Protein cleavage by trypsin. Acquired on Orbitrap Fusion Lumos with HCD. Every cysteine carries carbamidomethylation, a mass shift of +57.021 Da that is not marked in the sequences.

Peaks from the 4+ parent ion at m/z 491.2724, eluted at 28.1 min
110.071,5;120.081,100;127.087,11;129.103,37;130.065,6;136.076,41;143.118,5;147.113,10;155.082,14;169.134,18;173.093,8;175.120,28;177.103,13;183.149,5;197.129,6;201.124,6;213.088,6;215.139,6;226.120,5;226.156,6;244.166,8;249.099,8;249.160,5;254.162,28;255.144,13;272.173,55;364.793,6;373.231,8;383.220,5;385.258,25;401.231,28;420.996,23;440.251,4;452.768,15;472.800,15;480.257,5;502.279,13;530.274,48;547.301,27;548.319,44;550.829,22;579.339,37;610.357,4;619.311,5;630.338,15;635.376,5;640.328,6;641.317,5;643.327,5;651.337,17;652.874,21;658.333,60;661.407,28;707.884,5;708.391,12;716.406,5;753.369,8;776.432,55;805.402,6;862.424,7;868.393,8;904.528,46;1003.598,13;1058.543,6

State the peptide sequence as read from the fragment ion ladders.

Converting the precursor at m/z 491.2724 (4+) to neutral mass gives 1961.060 Da.

The y ladder begins at 19.018 (water plus a proton) and is read from the C-terminus:
y1 175.120: +156.102 = R
y2 272.173: +97.053 = P
y3 385.258: +113.085 = L/I
y4 548.319: +163.061 = Y
y5 661.407: +113.088 = L/I
y6 776.432: +115.025 = D
y7 904.528: +128.096 = K
y8 1003.598: +99.070 = V
Remainder from the last y ion to MH+: 958.47 = an open gap

From a start of one proton (1.007), the b ions read from the N-terminal end:
b2 254.162: +253.155 = a gap, perhaps P + R
b3 401.231: +147.069 = F
b4 530.274: +129.043 = E
b5 658.333: +128.059 = Q
b6 805.402: +147.069 = F
b7 862.424: +57.022 = G
b9 1058.543: +196.119 = a gap, perhaps P + V

The complement of y 1003.598 lies 97.05 from b 862.424: P

The steps fix [gap 253.155]FEQFGPVKDLYLPR, where a mass stands for residues that they leave open. L = Leu or Ile.

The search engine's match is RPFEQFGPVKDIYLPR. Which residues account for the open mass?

- RP: calculated 253.154, observed 253.155
The whole peptide comes to 1961.052 Da, against 1961.060 measured.

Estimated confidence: confident
Interpreted peaks: y1 (175.120), y2 (272.173), y3 (385.258), y4 (548.319), y5 (661.407), y6 (776.432), y7 (904.528), y7^2 (452.768), y8 (1003.598), y9^2 (550.829), y10^2 (579.339), y11^2 (652.874), b2 (254.162), b3 (401.231), b4 (530.274), b5 (658.333), b6 (805.402), b7 (862.424), b9 (1058.543), b11^2 (651.337), b12^2 (707.884), y2-NH3 (255.144), y12-NH3^2 (708.391), b3-H2O (383.220), b5-H2O (640.328), a4 (502.279), a5 (630.338), int. GP-CO (127.087), int. GP (155.082), int. PV-CO (169.134), int. PV (197.129), int. PVKD (440.251), immonium F (120.081), immonium Y (136.076)